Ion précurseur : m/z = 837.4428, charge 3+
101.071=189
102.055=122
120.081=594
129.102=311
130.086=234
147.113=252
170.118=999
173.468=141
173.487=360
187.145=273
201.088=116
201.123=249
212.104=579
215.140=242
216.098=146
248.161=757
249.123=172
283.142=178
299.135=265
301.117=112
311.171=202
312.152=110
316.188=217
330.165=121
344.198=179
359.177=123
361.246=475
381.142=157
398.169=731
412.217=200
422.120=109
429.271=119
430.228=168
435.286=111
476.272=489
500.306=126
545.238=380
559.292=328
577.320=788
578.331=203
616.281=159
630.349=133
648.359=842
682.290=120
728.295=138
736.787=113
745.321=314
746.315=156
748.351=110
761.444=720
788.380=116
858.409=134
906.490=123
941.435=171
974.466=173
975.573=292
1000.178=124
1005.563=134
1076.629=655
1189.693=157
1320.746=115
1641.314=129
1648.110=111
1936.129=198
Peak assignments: 147.113 is y(1), 248.161 is y(2), 361.246 is y(3), 476.272 is y(4), 577.320 is y(5), 648.359 is y(6), 761.444 is y(7), 975.573 is y(8), 1076.629 is y(9), 1189.693 is y(10), 201.123 is b(2), 430.228 is b(4), 788.380 is b(7), 974.466 is b(9), 129.102 is y(1)-H2O, 130.086 is y(1)-NH3, 630.349 is y(6)-H2O, 311.171 is b(3)-H2O, 312.152 is b(3)-NH3, 412.217 is b(4)-H2O, 559.292 is b(5)-H2O, 187.145 is int(IT-CO), 201.088 is int(AE), 212.104 is int(PN), 215.140 is int(IT), 216.098 is int(SQ), 249.123 is int(TF), 283.142 is int(PNA), 301.117 is int(NAD), 316.188 is int(TK(hib)), 330.165 is int(TDL), 398.169 is int(PNAD), 429.271 is int(ITK(hib)), 500.306 is int(TK(hib)LA), 545.238 is int(PNADF), 101.071 is Imm-Q, 102.055 is Imm-E, 120.081 is Imm-F
First choice: LSQTFPNADFAEITK(hib)LATDLTK [0.90]
PTMs: hydroxyisobutyrylation on K15
Molecular formula: C113H180N26O38
Precursor mass error: +4.5 ppm
Explained intensity: 71%
Bonds covered: 14 of 21
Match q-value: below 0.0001
Protein's organism: Mus musculus
Measured neutral mass: 2509.307 Da
Order not shown by the fragments: L1-S2, Q3-T4, F5-N7, A8-D9, F10-E12

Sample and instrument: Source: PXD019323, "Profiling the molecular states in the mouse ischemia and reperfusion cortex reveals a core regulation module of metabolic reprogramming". Sample from Mus musculus. The peptides come from proteins digested with trypsin. Recorded with HCD fragmentation (instrument: Q Exactive Plus).